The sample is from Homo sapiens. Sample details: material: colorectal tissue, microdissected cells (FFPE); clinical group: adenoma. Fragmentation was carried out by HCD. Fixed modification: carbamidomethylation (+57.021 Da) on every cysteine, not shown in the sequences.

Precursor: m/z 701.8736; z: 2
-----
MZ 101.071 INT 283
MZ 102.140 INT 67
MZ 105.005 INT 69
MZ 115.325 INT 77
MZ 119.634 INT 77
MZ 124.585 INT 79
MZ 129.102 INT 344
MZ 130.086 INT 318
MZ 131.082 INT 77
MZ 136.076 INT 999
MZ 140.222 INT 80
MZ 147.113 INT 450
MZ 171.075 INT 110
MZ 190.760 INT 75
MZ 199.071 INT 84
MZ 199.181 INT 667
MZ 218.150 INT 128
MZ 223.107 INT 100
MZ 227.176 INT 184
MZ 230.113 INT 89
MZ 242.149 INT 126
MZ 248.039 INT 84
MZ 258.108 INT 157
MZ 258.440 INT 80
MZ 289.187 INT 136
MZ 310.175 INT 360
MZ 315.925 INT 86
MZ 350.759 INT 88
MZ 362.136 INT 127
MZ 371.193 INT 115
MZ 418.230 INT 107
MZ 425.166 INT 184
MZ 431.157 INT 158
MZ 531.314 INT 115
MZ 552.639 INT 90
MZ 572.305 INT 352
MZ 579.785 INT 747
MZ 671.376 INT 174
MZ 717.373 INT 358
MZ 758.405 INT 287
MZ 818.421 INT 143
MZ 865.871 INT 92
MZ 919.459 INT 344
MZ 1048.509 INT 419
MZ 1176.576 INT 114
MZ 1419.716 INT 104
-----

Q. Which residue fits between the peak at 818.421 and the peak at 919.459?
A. Measured gap 101.038 versus residue mass 101.048: a match to threonine (T).

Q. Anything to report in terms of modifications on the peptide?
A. No, none.

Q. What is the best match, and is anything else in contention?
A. LLQETTGELEAAK
ID confidence: confident

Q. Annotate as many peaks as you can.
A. 101.071: Imm-Q, 129.102: y1-H2O, 130.086: y1-NH3, 147.113: y1, 199.181: a2, 218.150: y2, 227.176: b2, 230.113: int QE-CO, 242.149: int LQ, 258.108: int QE, 289.187: y3, 371.193: int LQE, 418.230: y4, 531.314: y5, 579.785: y11-H2O++, 717.373: y7, 818.421: y8, 919.459: y9, 1048.509: y10, 1176.576: y11

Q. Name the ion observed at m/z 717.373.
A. m/z 717.373 represents y7, namely the last 7 residues (GELEAAK), charge 1+.

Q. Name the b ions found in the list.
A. b2.

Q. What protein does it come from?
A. Signal transducer and activator of transcription 6 (STAT6, P42226), residues 182 to 194.

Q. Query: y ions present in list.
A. y1, y2, y3, y4, y5, y7, y8, y9, y10 and y11.